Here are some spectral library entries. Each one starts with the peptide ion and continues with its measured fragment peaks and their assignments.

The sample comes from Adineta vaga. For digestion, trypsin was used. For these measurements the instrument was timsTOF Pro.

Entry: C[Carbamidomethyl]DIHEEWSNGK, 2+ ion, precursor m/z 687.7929
224.069 / 0.08
230.059 / 0.09
258.057 / 0.14 = b2-18
261.033 / 0.10
265.126 / 0.11
276.051 / 0.11
276.061 / 0.10 = b2
277.065 / 0.17
278.061 / 0.09
302.153 / 0.08
318.177 / 0.15 = y3
340.166 / 0.12
361.162 / 0.09
362.158 / 0.08
362.829 / 0.09
367.172 / 0.12
370.171 / 0.16
381.199 / 0.10
389.152 / 0.20 = b3
396.157 / 0.12
405.210 / 0.30 = y4
422.227 / 0.08
468.233 / 0.13
485.208 / 0.09 = y8-17^2
486.209 / 0.14
493.725 / 0.36 = y8^2
494.721 / 0.10
498.210 / 0.33 = a4
499.221 / 0.13
513.189 / 0.10
526.210 / 0.65 = b4
530.210 / 0.09
542.755 / 0.08
550.264 / 0.08 = y9^2
550.279 / 0.09
550.767 / 0.27
571.259 / 0.09
582.181 / 0.10
585.333 / 0.08
588.273 / 0.22
588.784 / 0.18
591.292 / 0.65 = y5
592.285 / 0.41
593.238 / 0.10
594.336 / 0.13
594.844 / 0.25
607.771 / 0.13 = y10^2
608.278 / 0.13 = y10^2 13C
620.837 / 0.09
627.748 / 0.17
633.795 / 0.09
637.315 / 0.11
638.224 / 0.13
638.804 / 0.13
644.293 / 0.09
655.247 / 0.42 = b5
665.791 / 0.09
667.312 / 0.18
668.348 / 0.14
670.277 / 0.15
670.763 / 0.09
672.301 / 0.09
676.307 / 0.10
678.786 / 0.86 = precursor-18^2
679.283 / 1.00 = precursor-17^2
679.753 / 0.15
680.312 / 0.15
685.268 / 0.13
709.330 / 0.13
717.378 / 0.08
720.332 / 0.63 = y6
725.364 / 0.52
756.303 / 0.15 = a6
767.271 / 0.12
784.267 / 0.10
784.295 / 0.57 = b6
785.309 / 0.19
818.398 / 0.09
823.345 / 0.09
831.379 / 0.15 = y7-18
832.364 / 0.36
833.350 / 0.18
849.373 / 0.91 = y7
849.681 / 0.10
920.958 / 0.09
942.379 / 0.19 = a7
970.361 / 0.20 = b7
970.397 / 0.13
971.380 / 0.23
986.439 / 0.96 = y8
988.433 / 0.41
1038.492 / 0.32
1057.391 / 0.11
1057.415 / 0.17 = b8
1074.443 / 0.12
1099.500 / 0.09 = y9
1153.418 / 0.09
1153.440 / 0.09 = b9-18
1172.457 / 0.10
1173.444 / 0.09
How sure: firm

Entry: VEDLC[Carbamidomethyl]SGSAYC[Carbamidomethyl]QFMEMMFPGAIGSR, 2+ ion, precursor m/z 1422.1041
262.150 / 0.02 = y2
267.104 / 0.02
287.082 / 0.02
319.163 / 0.02
319.174 / 0.09 = y3
320.171 / 0.02
344.150 / 0.02 = b3
345.148 / 0.02
414.165 / 0.02
415.222 / 0.02 = y4-17
432.256 / 0.08 = y4
442.199 / 0.02
443.227 / 0.02
464.191 / 0.02
485.254 / 0.03
501.184 / 0.02
503.296 / 0.03 = y5
504.295 / 0.03
511.227 / 0.02
520.201 / 0.02
523.239 / 0.02
542.304 / 0.02 = y6-18
555.335 / 0.02
560.313 / 0.07 = y6
603.328 / 0.03
610.211 / 0.02
617.272 / 0.02
617.351 / 0.02
618.262 / 0.02
619.358 / 0.02
625.329 / 0.02
657.370 / 1.00 = y7
658.522 / 0.02
663.353 / 0.02
702.418 / 0.03
704.293 / 0.03 = b6
717.395 / 0.02
723.418 / 0.02
732.431 / 0.02
746.365 / 0.02
757.304 / 0.02
757.326 / 0.02
761.294 / 0.02
798.410 / 0.01
804.434 / 0.38 = y8
805.407 / 0.02
806.435 / 0.03
814.372 / 0.02
815.314 / 0.02
830.341 / 0.03 = b8-18
848.336 / 0.02 = b8
848.356 / 0.02
878.458 / 0.02
881.391 / 0.02 = y15^2
902.384 / 0.02
917.412 / 0.02
919.377 / 0.08 = b9
935.477 / 0.12 = y9
937.485 / 0.03
980.482 / 0.02
982.371 / 0.02
984.372 / 0.01
1065.440 / 0.02
1066.514 / 0.07 = y10
1082.442 / 0.04 = b10
1087.492 / 0.02
1101.578 / 0.02
1115.490 / 0.03
1134.022 / 0.02
1167.485 / 0.02
1176.531 / 0.02
1194.475 / 0.02
1195.553 / 0.06 = y11
1219.422 / 0.02
1242.473 / 0.02 = b11
1250.530 / 0.02 = y22^2
1259.052 / 0.02
1273.481 / 0.02
1279.542 / 0.01
1302.893 / 0.03
1309.539 / 0.03
1310.058 / 0.02
1314.036 / 0.02
1342.073 / 0.01
1373.074 / 0.02
1392.063 / 0.02
1413.049 / 0.02
1413.099 / 0.03 = precursor-18^2
1413.132 / 0.02
1414.081 / 0.06
1416.666 / 0.02
1420.318 / 0.02
1424.460 / 0.02
1424.643 / 0.03
1424.680 / 0.03
1426.603 / 0.02
1444.951 / 0.02
1473.175 / 0.02
1538.180 / 0.02
1648.643 / 0.02 = b14
How sure: firm

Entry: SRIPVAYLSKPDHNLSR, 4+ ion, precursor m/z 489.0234
209.121 / 0.03
227.644 / 0.03 = b4^2
241.132 / 0.04
242.116 / 0.05
258.156 / 0.09
264.143 / 0.03
282.180 / 0.03
285.193 / 0.03
295.176 / 0.03
313.674 / 0.10 = y5^2
319.129 / 0.03
329.218 / 0.03 = int(LSK)
329.230 / 0.05 = a3
330.198 / 0.03
350.143 / 0.04
356.194 / 0.03
357.225 / 0.21 = b3
364.197 / 0.05
369.071 / 0.04
375.236 / 0.04 = y3
383.209 / 0.04
386.141 / 0.03
389.179 / 0.03
393.552 / 0.03
394.157 / 0.04
394.251 / 0.03
398.703 / 0.03
402.677 / 0.03
409.251 / 0.03
411.277 / 0.04
419.715 / 0.25 = y7^2
425.206 / 0.03
425.739 / 0.03
428.074 / 0.03
431.229 / 0.03 = int(PVAY)
439.626 / 0.03
444.682 / 0.03
449.215 / 0.03
451.279 / 0.03
466.186 / 0.04
471.202 / 0.03
480.664 / 0.04
481.212 / 0.05
481.750 / 0.03
483.760 / 0.07 = y8^2
485.190 / 0.03
487.168 / 0.03
514.263 / 0.08
518.270 / 0.03 = y9-18^2
518.758 / 0.04 = y9-17^2
519.782 / 0.05
525.354 / 0.28 = a5
527.272 / 0.08 = y9^2
527.283 / 0.05
537.276 / 0.05
547.290 / 0.03
553.346 / 0.27 = b5
554.251 / 0.03
560.233 / 0.03
566.297 / 0.03
574.819 / 0.05 = y10-18^2
581.286 / 0.03
583.818 / 0.13 = y10^2
584.312 / 0.03
586.124 / 0.03
586.320 / 0.04
596.384 / 0.09
596.398 / 0.11
610.320 / 0.03
613.289 / 0.05
624.384 / 0.66 = b6
624.405 / 0.03
626.338 / 0.38 = y5
626.380 / 0.04
628.336 / 0.05
634.266 / 0.03
642.888 / 0.04
664.870 / 0.03
665.316 / 0.03
665.360 / 0.08 = y11^2
672.400 / 0.04
684.383 / 0.03
686.298 / 0.06
700.867 / 0.05 = y12^2
701.364 / 0.08
710.238 / 0.03
710.902 / 0.04
721.874 / 0.04
724.900 / 0.03
741.368 / 0.18 = y6
759.447 / 0.20 = a7
764.312 / 0.04
764.413 / 0.04
787.450 / 0.26 = b7
820.415 / 0.03 = y7-18
821.393 / 0.19 = y7-17
838.413 / 1.00 = y7
879.468 / 0.04
967.521 / 0.05
1053.546 / 0.06 = y9
How sure: firm